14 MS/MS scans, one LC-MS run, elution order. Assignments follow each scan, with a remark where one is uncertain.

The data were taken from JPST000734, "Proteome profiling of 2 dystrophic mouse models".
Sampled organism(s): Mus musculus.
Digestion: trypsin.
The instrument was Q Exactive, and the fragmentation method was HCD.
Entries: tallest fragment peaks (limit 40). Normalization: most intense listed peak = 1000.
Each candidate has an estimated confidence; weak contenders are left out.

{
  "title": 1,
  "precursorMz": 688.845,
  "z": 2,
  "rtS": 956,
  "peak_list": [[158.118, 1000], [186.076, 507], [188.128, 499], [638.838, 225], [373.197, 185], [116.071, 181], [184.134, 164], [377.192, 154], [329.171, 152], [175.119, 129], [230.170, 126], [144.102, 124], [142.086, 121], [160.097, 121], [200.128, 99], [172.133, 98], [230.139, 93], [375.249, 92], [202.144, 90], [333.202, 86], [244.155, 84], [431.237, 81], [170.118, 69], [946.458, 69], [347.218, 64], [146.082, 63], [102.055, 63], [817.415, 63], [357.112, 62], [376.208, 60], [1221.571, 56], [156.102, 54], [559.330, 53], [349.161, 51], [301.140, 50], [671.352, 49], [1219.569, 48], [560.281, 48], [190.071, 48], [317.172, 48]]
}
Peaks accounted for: 175.119 = y1 +R, 431.237 = y3 +QQ, 560.281 = y4 +E, 559.330 = b2 +(+229.16)-TK(+100.02), 817.415 = b4 +EE, 946.458 = b5 +E, 671.352 = b3-NH3, 102.055 = E immonium, 230.170 = whole tag
Possible identities: {"(+229.16)-TK(+100.02)EEEQQR": 0.40, "anything else": 0.60}
Neutral mass: 1375.675 Da

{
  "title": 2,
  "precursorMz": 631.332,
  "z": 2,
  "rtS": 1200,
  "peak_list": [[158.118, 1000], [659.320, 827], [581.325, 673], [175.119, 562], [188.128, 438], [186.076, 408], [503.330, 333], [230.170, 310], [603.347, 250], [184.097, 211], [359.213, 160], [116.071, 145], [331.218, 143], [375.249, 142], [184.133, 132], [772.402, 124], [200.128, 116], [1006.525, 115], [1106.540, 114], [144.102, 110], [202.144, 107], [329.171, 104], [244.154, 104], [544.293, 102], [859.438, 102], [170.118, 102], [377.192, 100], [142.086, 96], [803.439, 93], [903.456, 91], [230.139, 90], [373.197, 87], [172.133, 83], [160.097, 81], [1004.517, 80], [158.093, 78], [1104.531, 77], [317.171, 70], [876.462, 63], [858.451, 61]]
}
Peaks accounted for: 175.119 = y1 +R, 603.347 = y4 +ISK(+100.02), 903.456 = y7 +GQD, 359.213 = b1 +(+229.16)-E, 544.293 = b3 +GQ, 659.320 = b4 +D, 772.402 = b5 +I, 859.438 = b6 +S, 158.093 = y1-NH3, 331.218 = a1, 230.170 = whole tag
Possible identities: {"(+229.16)-EGQDISK(+100.02)R": 0.90}
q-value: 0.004; Source protein: Titin (Ttn, A2ASS6); Neutral mass: 1260.649 Da

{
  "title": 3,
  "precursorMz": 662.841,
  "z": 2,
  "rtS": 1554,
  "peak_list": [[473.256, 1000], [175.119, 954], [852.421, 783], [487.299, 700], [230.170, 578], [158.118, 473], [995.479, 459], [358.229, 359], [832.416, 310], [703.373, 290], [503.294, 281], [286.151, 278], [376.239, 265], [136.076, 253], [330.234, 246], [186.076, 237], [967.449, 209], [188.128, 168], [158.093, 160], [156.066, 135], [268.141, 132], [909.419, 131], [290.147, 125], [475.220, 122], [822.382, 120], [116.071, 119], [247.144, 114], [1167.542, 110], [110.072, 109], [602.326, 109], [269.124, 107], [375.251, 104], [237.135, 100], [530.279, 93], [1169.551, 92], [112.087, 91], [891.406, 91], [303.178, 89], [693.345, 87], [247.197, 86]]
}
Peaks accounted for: 175.119 = y1 +R, 303.178 = y2 +Q, 503.294 = y4 +SL, 852.421 = y7 +GYE, 967.449 = y8 +N(+0.98), 358.229 = b1 +(+229.16)-Q, 473.256 = b2 +N(+0.98), 530.279 = b3 +G, 693.345 = b4 +Y, 822.382 = b5 +E, 909.419 = b6 +S, 158.093 = y1-NH3, 286.151 = y2-NH3, 475.220 = y8-H2O++, 891.406 = b6-H2O, 330.234 = a1, 112.087 = R-NH3 immonium, 136.076 = Y immonium, 230.170 = whole tag
Possible identities: {"(+229.16)-QN(+0.98)GYESLQR": 0.99}
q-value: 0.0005; Source protein: Cytokine receptor-like factor 3 (Crlf3, Q9Z2L7); Neutral mass: 1323.667 Da

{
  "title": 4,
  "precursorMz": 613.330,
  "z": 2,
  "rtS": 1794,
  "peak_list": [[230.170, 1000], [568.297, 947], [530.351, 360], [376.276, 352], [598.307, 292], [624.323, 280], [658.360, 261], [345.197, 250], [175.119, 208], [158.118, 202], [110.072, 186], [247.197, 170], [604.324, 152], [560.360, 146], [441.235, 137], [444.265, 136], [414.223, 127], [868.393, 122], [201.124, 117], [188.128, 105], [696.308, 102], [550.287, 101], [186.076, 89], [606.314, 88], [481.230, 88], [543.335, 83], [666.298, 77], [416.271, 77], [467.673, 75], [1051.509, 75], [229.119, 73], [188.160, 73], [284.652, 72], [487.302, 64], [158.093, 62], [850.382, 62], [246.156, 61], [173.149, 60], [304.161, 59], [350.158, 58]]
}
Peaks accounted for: 376.276 = y1 +K(+229.16), 530.351 = y3 +PG, 441.235 = y6++ +VVD(+37.95), 345.197 = b1 +(+229.16)-D, 444.265 = b2 +V, 543.335 = b3 +V, 696.308 = b4 +D(+37.95), 850.382 = b6 +PG, 666.298 = y4-NH3, 416.271 = a2, 604.324 = parent-H2O++, 230.170 = whole tag
Possible identities: {"(+229.16)-DVVDPGK(+229.16), carrying a calcium ion in place of two protons (+37.947 Da) at an undetermined site": 0.90}
Source protein: Filamin-C (Flnc, Q8VHX6); Neutral mass: 1224.645 Da

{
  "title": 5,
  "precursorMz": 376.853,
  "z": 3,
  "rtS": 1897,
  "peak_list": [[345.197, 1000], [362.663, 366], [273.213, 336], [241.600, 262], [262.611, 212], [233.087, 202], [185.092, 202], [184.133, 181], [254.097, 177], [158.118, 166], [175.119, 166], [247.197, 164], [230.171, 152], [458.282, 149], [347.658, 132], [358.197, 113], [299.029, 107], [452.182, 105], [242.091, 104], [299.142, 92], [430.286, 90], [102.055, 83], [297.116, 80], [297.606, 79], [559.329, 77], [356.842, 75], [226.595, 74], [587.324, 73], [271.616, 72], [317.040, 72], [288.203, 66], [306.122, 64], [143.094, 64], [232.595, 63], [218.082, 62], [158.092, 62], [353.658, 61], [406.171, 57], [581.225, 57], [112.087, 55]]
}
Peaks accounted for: 175.119 = y1 +R, 288.203 = y2 +I, 271.616 = y4++ +E(+37.95)S, 345.197 = b1 +(+229.16)-D, 458.282 = b2 +L, 587.324 = b3 +E, 158.092 = y1-NH3, 262.611 = y4-H2O++, 430.286 = a2, 559.329 = a3, 102.055 = E immonium, 112.087 = R-NH3 immonium, 230.171 = whole tag
Possible identities: {"(+229.16)-DLEESIR with a calcium ion in place of two protons (+37.947 Da) (unlocalised)": 0.90}
Neutral mass: 1127.537 Da

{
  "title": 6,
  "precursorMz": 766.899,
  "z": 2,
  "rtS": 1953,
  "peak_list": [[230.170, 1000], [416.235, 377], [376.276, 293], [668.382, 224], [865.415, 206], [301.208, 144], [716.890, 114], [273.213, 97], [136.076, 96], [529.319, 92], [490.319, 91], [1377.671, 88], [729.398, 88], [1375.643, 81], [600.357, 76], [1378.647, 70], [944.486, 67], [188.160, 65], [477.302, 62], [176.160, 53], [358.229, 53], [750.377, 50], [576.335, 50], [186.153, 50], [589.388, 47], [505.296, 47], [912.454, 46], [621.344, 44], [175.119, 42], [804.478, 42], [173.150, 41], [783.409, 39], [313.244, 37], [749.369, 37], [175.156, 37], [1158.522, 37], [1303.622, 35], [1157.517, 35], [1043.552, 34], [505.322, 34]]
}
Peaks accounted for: 376.276 = y1 +K(+229.16), 505.322 = y2 +E, 668.382 = y3 +Y, 783.409 = y4 +D, 912.454 = y5 +E, 621.344 = b2 +(+229.16)-YK(+100.02), 865.415 = b4 +ED, 1157.517 = b6 +YE, 136.076 = Y immonium, 230.170 = whole tag, 1158.522 = b6 isotope
Possible identities: {"(+229.16)-YK(+100.02)EDYEK(+229.16)": 0.90}
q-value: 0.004; Neutral mass: 1531.783 Da

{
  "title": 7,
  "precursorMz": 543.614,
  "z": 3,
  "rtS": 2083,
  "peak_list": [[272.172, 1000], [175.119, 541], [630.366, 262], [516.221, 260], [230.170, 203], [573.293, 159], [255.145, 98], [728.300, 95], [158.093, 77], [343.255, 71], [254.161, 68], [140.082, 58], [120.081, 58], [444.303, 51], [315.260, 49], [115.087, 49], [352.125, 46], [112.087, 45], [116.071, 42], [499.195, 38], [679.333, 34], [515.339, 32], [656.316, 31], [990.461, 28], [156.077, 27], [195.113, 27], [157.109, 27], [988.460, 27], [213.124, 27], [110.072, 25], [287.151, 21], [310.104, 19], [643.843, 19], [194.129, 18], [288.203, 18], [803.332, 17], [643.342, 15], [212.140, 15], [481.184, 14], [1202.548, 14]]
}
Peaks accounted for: 175.119 = y1 +R, 272.172 = y2 +P, 343.255 = b1 +(+229.16)-L, 444.303 = b2 +T, 515.339 = b3 +A, 630.366 = b4 +D, 573.293 = b8++, 679.333 = b10++ +PD, 157.109 = y1-H2O, 158.093 = y1-NH3, 254.161 = y2-H2O, 255.145 = y2-NH3, 315.260 = a1, 310.104 = int. D(-18.01)DP, 516.221 = int. DFRD(-18.01), 112.087 = R-NH3 immonium, 120.081 = F immonium, 230.170 = whole tag
Possible identities: {"(+229.16)-LTADFRD(-18.01)DPDPR": 0.45, "(+229.16)-LTADFRDD(-18.01)PDPR": 0.45, "anything else": 0.10}
These differ only in where the modification sits.
Source protein: Aspartate aminotransferase, cytoplasmic (Got1, P05201); Neutral mass: 1627.820 Da

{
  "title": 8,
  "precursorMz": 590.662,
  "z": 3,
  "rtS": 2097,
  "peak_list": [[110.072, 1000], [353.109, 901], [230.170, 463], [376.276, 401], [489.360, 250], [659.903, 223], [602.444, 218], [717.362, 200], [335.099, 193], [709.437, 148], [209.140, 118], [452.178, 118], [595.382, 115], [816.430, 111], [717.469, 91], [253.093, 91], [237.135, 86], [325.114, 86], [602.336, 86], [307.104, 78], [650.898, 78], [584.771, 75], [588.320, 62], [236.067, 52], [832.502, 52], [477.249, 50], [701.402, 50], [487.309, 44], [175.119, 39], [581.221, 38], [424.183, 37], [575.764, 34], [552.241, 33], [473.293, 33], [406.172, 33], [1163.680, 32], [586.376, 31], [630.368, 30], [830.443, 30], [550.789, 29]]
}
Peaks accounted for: 376.276 = y1 +K(+229.16), 489.360 = y2 +I, 602.444 = y3 +I, 717.469 = y4 +D, 832.502 = y5 +D, 584.771 = b7++, 575.764 = b7-H2O++, 110.072 = H immonium, 230.170 = whole tag
Possible identities: {"(+229.16)-DHVEK(+100.02)DDIIK(+229.16)": 0.85, "anything else": 0.15}
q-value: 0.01; Source protein: Kelch-like protein 41 (Klhl41, A2AUC9); Neutral mass: 1768.964 Da

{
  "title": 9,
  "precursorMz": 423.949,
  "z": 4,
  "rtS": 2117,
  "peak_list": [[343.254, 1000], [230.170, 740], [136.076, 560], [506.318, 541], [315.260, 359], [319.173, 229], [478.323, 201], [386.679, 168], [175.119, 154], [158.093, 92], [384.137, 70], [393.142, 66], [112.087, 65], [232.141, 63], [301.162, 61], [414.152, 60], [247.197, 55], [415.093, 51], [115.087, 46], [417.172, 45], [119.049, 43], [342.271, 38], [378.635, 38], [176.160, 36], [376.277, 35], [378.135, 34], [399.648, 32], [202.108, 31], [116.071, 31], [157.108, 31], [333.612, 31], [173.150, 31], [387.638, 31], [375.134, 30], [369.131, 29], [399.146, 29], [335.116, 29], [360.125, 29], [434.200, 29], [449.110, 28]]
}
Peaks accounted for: 175.119 = y1 +R, 232.141 = y2 +G, 319.173 = y3 +S, 387.638 = y7++, 343.254 = b1 +(+229.16)-L, 506.318 = b2 +Y, 157.108 = y1-H2O, 158.093 = y1-NH3, 301.162 = y3-H2O, 335.116 = y6-H2O++, 378.635 = y7-H2O++, 414.152 = y8-H2O++, 315.260 = a1, 478.323 = a2, 112.087 = R-NH3 immonium, 136.076 = Y immonium, 230.170 = whole tag
Possible identities: {"(+229.16)-LYINDASSQDSGR with a calcium ion in place of two protons (+37.947 Da) (unlocalised)": 0.90}
Source protein: Isoform 3 of Titin (Ttn, A2ASS6-3); Neutral mass: 1691.767 Da

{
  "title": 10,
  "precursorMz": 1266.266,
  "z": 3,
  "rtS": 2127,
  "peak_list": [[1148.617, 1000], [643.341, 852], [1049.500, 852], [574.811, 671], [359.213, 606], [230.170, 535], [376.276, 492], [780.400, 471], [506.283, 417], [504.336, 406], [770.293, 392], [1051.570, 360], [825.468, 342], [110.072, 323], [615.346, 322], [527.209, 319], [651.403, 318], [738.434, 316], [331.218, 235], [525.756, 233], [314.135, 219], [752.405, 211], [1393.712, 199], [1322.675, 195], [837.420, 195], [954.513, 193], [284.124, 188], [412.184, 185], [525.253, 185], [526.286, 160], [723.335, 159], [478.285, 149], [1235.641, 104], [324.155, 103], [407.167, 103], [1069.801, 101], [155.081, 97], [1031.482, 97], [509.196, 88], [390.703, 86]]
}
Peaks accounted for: 376.276 = y1 +K(+229.16), 504.336 = y2 +Q, 651.403 = y3 +F, 738.434 = y4 +S, 825.468 = y5 +S, 954.513 = y6 +E, 1051.570 = y7 +P, 526.286 = y7++, 1148.617 = y8 +P, 574.811 = y8++, 1235.641 = y9 +S, 1322.675 = y10 +S, 1393.712 = y11 +A, 359.213 = b1 +(+229.16)-E, 506.283 = b2 +F, 643.341 = b3 +H, 780.400 = b4 +H, 390.703 = b4++, 837.420 = b5 +G, 1049.500 = b7 +PD, 525.253 = b7++, 1031.482 = b7-H2O, 723.335 = b11-H2O++, 331.218 = a1, 478.285 = a2, 615.346 = a3, 752.405 = a4, 155.081 = int. GP, 284.124 = int. PGE, 314.135 = int. DPT, 324.155 = int. PPE, 407.167 = int. HGPD, 412.184 = int. PGEQ, 527.209 = int. PGEQD, 110.072 = H immonium, 230.170 = whole tag, 525.756 = b7++ isotope
Possible identities: {"(+229.16)-EFHHGPDPTDTAPGEQDQDVASSPPESSFQK(+229.16) via the M+1 peak": 0.95}
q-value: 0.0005; Source protein: Endoplasmic reticulum resident protein 44 (Erp44, Q9D1Q6); Neutral mass: 3795.776 Da (M+1 peak)

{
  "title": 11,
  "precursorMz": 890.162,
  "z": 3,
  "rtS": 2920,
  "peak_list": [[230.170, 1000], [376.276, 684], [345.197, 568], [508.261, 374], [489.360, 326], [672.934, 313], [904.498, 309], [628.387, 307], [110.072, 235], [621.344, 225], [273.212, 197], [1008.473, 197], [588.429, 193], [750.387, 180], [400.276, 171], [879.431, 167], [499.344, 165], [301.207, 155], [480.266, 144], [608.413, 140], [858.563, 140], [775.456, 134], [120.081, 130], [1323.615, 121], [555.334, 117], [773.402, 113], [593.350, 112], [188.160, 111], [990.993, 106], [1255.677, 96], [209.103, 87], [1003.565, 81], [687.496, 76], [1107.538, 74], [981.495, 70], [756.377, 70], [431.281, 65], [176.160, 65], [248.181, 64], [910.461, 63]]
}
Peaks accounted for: 376.276 = y1 +K(+229.16), 489.360 = y2 +L, 588.429 = y3 +V, 687.496 = y4 +V, 858.563 = y6 +GN, 608.413 = y7++ +K(+229.16), 672.934 = y8++ +E, 345.197 = b1 +(+229.16)-D, 508.261 = b2 +Y, 621.344 = b3 +I, 750.387 = b4 +E, 879.431 = b5 +E, 1008.473 = b6 +E, 1107.538 = b7 +V, 1323.615 = b9 +TD, 990.993 = b13++, 480.266 = a2, 593.350 = a3, 230.170 = whole tag
Possible identities: {"(+229.16)-DYIEEEVTDEK(+229.16)GNVVLK(+229.16) via the M+1 peak": 0.99}
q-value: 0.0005; Source protein: Rab3 GTPase-activating protein catalytic subunit (Rab3gap1, Q80UJ7); Neutral mass: 2667.464 Da (M+1 peak)

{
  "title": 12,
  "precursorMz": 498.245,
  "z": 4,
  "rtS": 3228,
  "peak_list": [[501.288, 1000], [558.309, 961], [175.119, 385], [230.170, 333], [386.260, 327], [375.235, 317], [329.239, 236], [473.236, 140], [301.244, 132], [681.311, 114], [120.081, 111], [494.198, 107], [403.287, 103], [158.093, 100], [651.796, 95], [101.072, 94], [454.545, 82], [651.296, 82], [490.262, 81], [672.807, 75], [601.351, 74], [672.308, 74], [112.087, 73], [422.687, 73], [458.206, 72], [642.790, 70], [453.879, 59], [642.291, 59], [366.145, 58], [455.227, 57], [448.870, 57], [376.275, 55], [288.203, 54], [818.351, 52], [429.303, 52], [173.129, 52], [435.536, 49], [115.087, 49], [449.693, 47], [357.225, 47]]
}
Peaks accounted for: 175.119 = y1 +R, 288.203 = y2 +L, 375.235 = y3 +S, 681.311 = y12++, 329.239 = b1 +(+229.16)-V, 386.260 = b2 +G, 501.288 = b3 +D, 558.309 = b4 +G, 158.093 = y1-NH3, 357.225 = y3-H2O, 672.308 = y12-H2O++, 301.244 = a1, 101.072 = Q immonium, 112.087 = R-NH3 immonium, 120.081 = F immonium, 230.170 = whole tag, 672.807 = y12-H2O++ isotope
Possible identities: {"(+229.16)-VGDGAGGAFQPYLDSLR plus a calcium ion in place of two protons (+37.947 Da), site not determined": 0.90}
Source protein: Signal recognition particle receptor subunit beta (Srprb, P47758); Neutral mass: 1988.951 Da

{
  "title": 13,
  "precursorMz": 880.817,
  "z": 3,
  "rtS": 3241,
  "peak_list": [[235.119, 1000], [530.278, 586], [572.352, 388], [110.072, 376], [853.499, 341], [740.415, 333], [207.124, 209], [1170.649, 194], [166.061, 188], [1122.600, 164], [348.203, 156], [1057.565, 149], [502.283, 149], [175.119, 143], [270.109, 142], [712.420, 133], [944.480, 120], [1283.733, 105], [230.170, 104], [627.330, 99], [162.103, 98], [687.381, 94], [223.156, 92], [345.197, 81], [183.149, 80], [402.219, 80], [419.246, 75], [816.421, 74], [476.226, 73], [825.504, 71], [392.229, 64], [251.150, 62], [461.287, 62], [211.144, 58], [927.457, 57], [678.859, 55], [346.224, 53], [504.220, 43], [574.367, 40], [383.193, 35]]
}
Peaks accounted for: 175.119 = y1 +R, 572.352 = y5, 687.381 = y6 +D, 816.421 = y7 +E, 944.480 = y8 +Q, 1057.565 = y9 +L, 1170.649 = y10 +L, 1283.733 = y11 +I, 345.197 = b1 +(+229.16)-D, 402.219 = b2 +G, 530.278 = b3 +Q, 627.330 = b4 +P, 740.415 = b5 +I, 853.499 = b6 +L, 1122.600 = b9 +PGD, 678.859 = b11++ +PH, 927.457 = y8-NH3, 502.283 = a3, 712.420 = a5, 825.504 = a6, 183.149 = int. PI-CO, 207.124 = int. PH-CO, 211.144 = int. PI, 223.156 = int. HI-CO, 235.119 = int. PH, 251.150 = int. HI, 270.109 = int. PGD, 348.203 = int. PHI, 383.193 = int. LPGD, 461.287 = int. PHIL, 504.220 = int. PGDPH, 110.072 = H immonium, 230.170 = whole tag
Possible identities: {"(+229.16)-DGQPILPGDPHILLQEDGQVLR via the M+1 peak": 0.99}
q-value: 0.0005; Source protein: Hemicentin-2 (Hmcn2, A2AJ76); Neutral mass: 2639.429 Da (M+1 peak)

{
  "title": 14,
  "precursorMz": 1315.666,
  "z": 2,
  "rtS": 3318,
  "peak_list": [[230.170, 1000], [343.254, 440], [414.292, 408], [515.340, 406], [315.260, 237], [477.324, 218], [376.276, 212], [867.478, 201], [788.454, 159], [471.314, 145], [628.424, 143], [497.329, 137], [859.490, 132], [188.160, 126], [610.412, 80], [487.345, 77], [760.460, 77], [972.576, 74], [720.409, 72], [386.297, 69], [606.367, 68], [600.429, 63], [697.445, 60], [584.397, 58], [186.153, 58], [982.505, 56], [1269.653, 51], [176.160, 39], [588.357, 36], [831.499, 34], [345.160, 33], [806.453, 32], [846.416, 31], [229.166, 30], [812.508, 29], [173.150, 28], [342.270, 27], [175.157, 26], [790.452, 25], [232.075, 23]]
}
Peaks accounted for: 376.276 = y1 +K(+229.16), 477.324 = y2 +T, 606.367 = y3 +E, 720.409 = y4 +N, 867.478 = y5 +F, 982.505 = y6 +D, 1269.653 = y9 +SSL, 343.254 = b1 +(+229.16)-L, 414.292 = b2 +A, 515.340 = b3 +T, 628.424 = b4 +I, 788.454 = b5 +C(+57.02), 859.490 = b6 +A, 972.576 = b7 +L, 588.357 = y3-H2O, 497.329 = b3-H2O, 610.412 = b4-H2O, 315.260 = a1, 386.297 = a2, 487.345 = a3, 600.429 = a4, 760.460 = a5, 831.499 = a6, 232.075 = int. C(+57.02)A, 345.160 = int. IC(+57.02)A, 230.170 = whole tag
Possible identities: {"(+229.16)-LATIC(+57.02)ALC(+57.02)NDSSLDFNETK(+229.16)": 0.99}
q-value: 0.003; Source protein: Sarcoplasmic/endoplasmic reticulum calcium ATPase 1 (Atp2a1, Q8R429); Neutral mass: 2629.317 Da